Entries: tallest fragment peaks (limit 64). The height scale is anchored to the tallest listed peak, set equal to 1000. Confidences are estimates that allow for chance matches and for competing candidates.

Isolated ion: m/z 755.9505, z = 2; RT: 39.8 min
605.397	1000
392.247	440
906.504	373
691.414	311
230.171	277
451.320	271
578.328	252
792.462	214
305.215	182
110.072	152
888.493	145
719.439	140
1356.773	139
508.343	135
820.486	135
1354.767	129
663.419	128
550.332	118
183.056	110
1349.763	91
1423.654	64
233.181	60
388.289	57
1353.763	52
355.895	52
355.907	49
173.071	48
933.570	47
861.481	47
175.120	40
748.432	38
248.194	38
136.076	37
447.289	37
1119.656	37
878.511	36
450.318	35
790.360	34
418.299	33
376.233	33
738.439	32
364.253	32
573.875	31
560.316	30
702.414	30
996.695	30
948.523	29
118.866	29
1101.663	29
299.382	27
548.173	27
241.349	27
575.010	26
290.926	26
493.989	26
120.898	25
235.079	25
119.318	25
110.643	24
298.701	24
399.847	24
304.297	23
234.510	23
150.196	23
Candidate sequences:
- [+304.2071]-SWLTNPGK[+304.2071], probability 99%
Modifications: a TMTpro tag on the N-terminus and a TMTpro tag on K8
Bonds covered: 7 of 7
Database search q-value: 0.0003
Fragment annotation: cleaved tag (305.215) | a(1) (364.253) | b(1) (392.247) | y(1) (451.320) | y(2) (508.343) | a(2) (550.332) | b(2)-18 (560.316) | b(2) (578.328) | y(3) (605.397) | a(3) (663.419) | b(3) (691.414) | y(4)-17 (702.414) | y(4) (719.439) | b(4) (792.462) | y(5) (820.486) | a(5) (878.511) | b(5)-18 (888.493) | b(5) (906.504) | y(6) (933.570) | y(7) (1119.656)

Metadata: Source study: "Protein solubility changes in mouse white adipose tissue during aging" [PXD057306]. Biological source: Mus musculus. Conditions of this sample: run type: fraction series; material: white adipose tissue; fraction: basic pH reverse phase fraction 40. Proteolytic enzyme: trypsin. MS/MS on Q Exactive HF, fragmentation by HCD.